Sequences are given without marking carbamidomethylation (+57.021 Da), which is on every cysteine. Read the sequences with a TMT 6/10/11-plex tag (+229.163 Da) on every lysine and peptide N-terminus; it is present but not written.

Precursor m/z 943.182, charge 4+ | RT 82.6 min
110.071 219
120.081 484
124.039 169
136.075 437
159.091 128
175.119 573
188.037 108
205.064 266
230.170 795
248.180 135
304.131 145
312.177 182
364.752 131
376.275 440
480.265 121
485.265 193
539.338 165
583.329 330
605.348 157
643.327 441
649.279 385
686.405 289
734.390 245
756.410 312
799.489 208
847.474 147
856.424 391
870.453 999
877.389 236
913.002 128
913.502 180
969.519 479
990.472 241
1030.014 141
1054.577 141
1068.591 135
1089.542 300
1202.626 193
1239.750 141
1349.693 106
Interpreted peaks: 175.119 = y1, 312.177 = y2, 583.329 = y5, 856.424 = y8, 480.265 = b2, 643.327 = b3, 756.410 = b4, 870.453 = b5, 969.519 = b6, 1068.591 = b7, 205.064 = internal-GM(ox), 304.131 = internal-VGM(ox), 110.071 = imm H, 120.081 = imm F, 136.075 = imm Y, 230.170 = intact tag
Call: YSYLNVVGM(ox)VGSIDNDFCGTDM(ox)TIGTDSALHR
Certainty: fairly high
Not ruled out: none found
PTMs: oxidation on M9 and oxidation on M22
Elemental formula: C157[13C]4H250N41[15N]O56S3
Share of listed intensity explained: 57%
Bond coverage: 10 of 31
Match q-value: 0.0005
Source protein: ATP-dependent 6-phosphofructokinase, platelet type (Pfkp, Q9WUA3)
Location: 161-192
Species: Mus musculus
Precursor neutral mass: 3768.699 Da

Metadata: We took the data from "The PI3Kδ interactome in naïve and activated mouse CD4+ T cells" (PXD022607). Organism of origin: Mus musculus. The sample: material: CD4+ T cell blasts; extract: streptavidin affinity purification; mixed: p110δ-AviTag vs control pull-down, unstimulated vs TCR-stimulated. Proteins were cut into peptides with trypsin. The spectra come from Q Exactive Plus, and fragmentation was by HCD.